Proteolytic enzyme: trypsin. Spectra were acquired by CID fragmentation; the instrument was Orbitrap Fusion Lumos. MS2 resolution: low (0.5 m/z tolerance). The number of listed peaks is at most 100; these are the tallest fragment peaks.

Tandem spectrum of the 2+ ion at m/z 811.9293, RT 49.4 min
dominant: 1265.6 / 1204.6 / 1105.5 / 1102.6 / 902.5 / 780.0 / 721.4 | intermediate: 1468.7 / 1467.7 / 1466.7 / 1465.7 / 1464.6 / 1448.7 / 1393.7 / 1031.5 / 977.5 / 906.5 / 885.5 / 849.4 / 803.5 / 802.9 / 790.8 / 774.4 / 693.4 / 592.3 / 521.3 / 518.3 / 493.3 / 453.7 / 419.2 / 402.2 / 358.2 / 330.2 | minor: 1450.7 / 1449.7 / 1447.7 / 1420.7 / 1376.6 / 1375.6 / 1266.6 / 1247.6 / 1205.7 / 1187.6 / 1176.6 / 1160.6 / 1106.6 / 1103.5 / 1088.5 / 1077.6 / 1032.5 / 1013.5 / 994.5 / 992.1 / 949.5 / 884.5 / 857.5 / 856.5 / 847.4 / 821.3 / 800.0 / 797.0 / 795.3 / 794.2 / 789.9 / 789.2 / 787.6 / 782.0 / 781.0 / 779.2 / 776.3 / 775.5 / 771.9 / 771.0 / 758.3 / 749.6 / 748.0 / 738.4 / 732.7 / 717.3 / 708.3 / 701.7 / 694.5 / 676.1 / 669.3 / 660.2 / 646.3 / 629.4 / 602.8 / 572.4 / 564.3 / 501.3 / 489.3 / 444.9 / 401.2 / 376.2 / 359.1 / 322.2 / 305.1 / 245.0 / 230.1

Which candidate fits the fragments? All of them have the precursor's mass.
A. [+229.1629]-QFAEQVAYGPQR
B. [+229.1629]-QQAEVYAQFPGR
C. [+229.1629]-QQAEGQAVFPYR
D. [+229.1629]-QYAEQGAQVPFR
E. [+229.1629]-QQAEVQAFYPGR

Chosen: D ([+229.1629]-QYAEQGAQVPFR). b and y ions with a match: 4 for A, 4 for B, 4 for C, 20 for D and 4 for E.

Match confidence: secure, 99%
Marked peaks:
y2-NH3	305.1
y2	322.2
a1	330.2
b1	358.2
b1 isotope	359.1
y3-H2O	401.2
y3-NH3	402.2
y3	419.2
a2	493.3
y4-NH3	501.3
y4	518.3
b2	521.3
a3	564.3
b3	592.3
y5-NH3	629.4
y5	646.3
a4	693.4
y6	717.3
b4	721.4
y7	774.4
y7 isotope	775.5
parent-H2O++	802.9
b5	849.4
y8-H2O	884.5
y8-NH3	885.5
y8	902.5
b6	906.5
a7	949.5
b7	977.5
y9-H2O	1013.5
y9	1031.5
y9 isotope	1032.5
a8	1077.6
b8-NH3	1088.5
y10	1102.6
y10 isotope	1103.5
b8	1105.5
b8 isotope	1106.6
a9	1176.6
b9-NH3	1187.6
b9	1204.6
b9 isotope	1205.7
y11-H2O	1247.6
y11	1265.6
y11 isotope	1266.6
b11	1448.7
b11 isotope	1449.7